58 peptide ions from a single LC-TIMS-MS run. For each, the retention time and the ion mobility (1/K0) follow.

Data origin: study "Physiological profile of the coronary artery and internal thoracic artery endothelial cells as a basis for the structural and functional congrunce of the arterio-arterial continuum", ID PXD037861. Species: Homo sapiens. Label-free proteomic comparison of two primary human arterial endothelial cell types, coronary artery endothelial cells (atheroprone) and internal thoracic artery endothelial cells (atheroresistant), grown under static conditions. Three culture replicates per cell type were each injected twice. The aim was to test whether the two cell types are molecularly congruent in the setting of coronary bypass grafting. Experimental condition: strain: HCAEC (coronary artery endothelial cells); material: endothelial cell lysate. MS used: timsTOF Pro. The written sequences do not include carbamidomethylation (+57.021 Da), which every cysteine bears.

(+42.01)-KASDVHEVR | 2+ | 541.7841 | 6.7 min | 0.882
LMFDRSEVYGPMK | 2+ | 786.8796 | 22.5 min | 1.063
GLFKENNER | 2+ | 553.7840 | 8.8 min | 0.907
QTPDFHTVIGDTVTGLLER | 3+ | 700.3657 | 39.4 min | 0.910
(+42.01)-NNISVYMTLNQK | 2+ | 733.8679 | 26.8 min | 1.025
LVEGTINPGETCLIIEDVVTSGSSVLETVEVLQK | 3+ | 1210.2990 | 47.5 min | 1.272
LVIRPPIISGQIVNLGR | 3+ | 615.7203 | 33.3 min | 0.863
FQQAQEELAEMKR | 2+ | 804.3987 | 16.1 min | 1.074
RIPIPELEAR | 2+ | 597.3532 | 21.3 min | 0.937
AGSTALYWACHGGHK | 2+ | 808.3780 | 13.6 min | 1.110
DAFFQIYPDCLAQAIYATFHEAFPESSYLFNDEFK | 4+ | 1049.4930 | 46.5 min | 1.154
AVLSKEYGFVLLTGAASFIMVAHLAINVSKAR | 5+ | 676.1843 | 47.0 min | 0.948
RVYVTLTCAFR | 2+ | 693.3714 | 22.2 min | 1.035
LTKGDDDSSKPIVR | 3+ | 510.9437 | 7.2 min | 0.876
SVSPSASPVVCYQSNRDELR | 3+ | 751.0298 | 17.6 min | 0.925
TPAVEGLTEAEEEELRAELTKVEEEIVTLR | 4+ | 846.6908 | 46.7 min | 1.069
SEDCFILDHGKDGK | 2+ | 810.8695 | 13.5 min | 1.085
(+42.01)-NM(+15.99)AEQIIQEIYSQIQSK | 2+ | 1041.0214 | 36.9 min | 1.203
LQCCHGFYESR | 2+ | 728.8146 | 10.9 min | 1.004
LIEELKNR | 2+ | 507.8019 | 9.3 min | 0.891
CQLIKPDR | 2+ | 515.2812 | 8.7 min | 0.896
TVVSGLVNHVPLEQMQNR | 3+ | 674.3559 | 26.1 min | 0.877
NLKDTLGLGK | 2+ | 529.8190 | 15.3 min | 0.908
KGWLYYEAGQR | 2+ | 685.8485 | 18.5 min | 1.000
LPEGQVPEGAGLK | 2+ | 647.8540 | 16.3 min | 0.998
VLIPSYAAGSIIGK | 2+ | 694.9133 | 29.4 min | 1.022
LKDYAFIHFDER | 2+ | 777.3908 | 22.5 min | 1.080
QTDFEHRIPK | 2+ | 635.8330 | 10.4 min | 0.963
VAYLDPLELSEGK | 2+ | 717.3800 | 30.4 min | 1.053
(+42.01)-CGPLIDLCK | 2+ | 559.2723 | 13.6 min | 0.897
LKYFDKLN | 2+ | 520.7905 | 16.2 min | 0.862
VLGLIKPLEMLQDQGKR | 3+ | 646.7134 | 31.4 min | 0.954
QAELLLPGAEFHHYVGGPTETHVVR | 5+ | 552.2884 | 25.4 min | 0.912
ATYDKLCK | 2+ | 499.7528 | 7.9 min | 0.893
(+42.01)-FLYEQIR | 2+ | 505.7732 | 10.9 min | 0.860
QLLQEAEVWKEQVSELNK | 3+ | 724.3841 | 31.9 min | 0.993
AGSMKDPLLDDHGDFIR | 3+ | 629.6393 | 22.5 min | 0.925
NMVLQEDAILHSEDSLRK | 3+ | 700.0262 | 24.0 min | 0.956
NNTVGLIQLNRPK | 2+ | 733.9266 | 18.5 min | 1.081
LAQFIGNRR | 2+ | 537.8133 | 11.3 min | 0.916
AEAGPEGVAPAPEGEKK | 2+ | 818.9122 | 9.4 min | 1.056
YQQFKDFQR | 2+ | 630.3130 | 13.1 min | 0.975
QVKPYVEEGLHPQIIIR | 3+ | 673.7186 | 23.2 min | 0.986
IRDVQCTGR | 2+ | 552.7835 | 6.7 min | 0.886
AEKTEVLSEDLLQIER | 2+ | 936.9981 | 27.8 min | 1.162
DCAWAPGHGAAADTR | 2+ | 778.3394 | 11.6 min | 1.034
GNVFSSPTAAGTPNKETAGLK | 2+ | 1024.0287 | 16.7 min | 1.200
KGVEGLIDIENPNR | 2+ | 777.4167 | 22.1 min | 1.030
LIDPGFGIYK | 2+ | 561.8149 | 26.9 min | 0.915
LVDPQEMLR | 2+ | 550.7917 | 22.9 min | 0.885
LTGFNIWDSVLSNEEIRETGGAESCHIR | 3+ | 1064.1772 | 36.0 min | 1.253
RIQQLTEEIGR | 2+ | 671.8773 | 15.1 min | 0.994
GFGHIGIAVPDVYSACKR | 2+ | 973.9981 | 25.5 min | 1.171
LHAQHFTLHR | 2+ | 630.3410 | 9.2 min | 0.964
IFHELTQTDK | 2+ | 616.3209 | 11.4 min | 0.956
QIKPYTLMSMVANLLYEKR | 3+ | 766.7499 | 45.0 min | 1.065
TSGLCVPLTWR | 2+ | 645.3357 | 29.4 min | 0.941
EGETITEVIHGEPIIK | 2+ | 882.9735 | 26.7 min | 1.177